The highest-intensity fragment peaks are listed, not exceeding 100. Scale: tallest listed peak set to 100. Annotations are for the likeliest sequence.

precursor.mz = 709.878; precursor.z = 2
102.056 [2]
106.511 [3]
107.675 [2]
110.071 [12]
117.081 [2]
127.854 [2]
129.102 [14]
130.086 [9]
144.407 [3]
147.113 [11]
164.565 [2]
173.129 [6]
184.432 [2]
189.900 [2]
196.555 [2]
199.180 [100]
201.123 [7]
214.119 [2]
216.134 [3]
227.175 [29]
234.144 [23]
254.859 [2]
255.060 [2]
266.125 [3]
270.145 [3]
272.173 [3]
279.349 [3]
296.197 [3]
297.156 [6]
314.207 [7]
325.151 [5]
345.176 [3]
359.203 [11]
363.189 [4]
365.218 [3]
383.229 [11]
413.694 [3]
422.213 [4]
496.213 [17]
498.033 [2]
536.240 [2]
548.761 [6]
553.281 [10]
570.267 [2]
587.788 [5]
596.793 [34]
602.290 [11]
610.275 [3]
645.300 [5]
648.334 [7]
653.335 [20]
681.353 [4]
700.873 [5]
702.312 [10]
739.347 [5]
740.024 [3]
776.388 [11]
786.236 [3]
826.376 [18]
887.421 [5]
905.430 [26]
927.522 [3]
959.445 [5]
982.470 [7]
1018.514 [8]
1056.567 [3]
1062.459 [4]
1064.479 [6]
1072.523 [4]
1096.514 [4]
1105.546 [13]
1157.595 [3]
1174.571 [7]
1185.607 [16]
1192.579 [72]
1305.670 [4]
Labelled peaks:
| m/z | ion |
|---|---|
| 102.056 | immonium E |
| 129.102 | y_1-H2O+ |
| 130.086 | y_1-NH3+ |
| 147.113 | y_1+ |
| 173.129 | IS-CO internal |
| 199.180 | a_2+ |
| 201.123 | IS internal |
| 216.134 | y_2-H2O+ |
| 227.175 | b_2+ |
| 234.144 | y_2+ |
| 296.197 | b_3-H2O+ |
| 314.207 | b_3+ |
| 345.176 | y_3-H2O+ |
| 363.189 | y_3+ |
| 383.229 | b_4-H2O+ |
| 553.281 | y_9++ |
| 587.788 | y_10-H2O++ |
| 596.793 | y_10++ |
| 648.334 | y_5+ |
| 653.335 | y_11++ |
| 700.873 | precursor-H2O++ |
| 776.388 | y_6+ |
| 887.421 | y_7-H2O+ |
| 905.430 | y_7+ |
| 927.522 | b_8+ |
| 1018.514 | y_8+ |
| 1056.567 | b_9+ |
| 1105.546 | y_9+ |
| 1174.571 | y_10-H2O+ |
| 1185.607 | b_10+ |
| 1192.579 | y_10+ |
| 1305.670 | y_11+ |
Candidate peptides: {"IISSIEQREESK": "confident"}
Modifications: none | Chemical formula: C59H103N17O23 | Calculated mass: 1417.7413 Da | Protein's organism: Sparus aurata | Residues whose order the peaks leave open: none

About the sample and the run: This sample is of Sparus aurata origin. Sample conditions: material: liver; trial: net handling; time: 45 days. Proteins were proteolysed with trypsin. The data come from Q Exactive.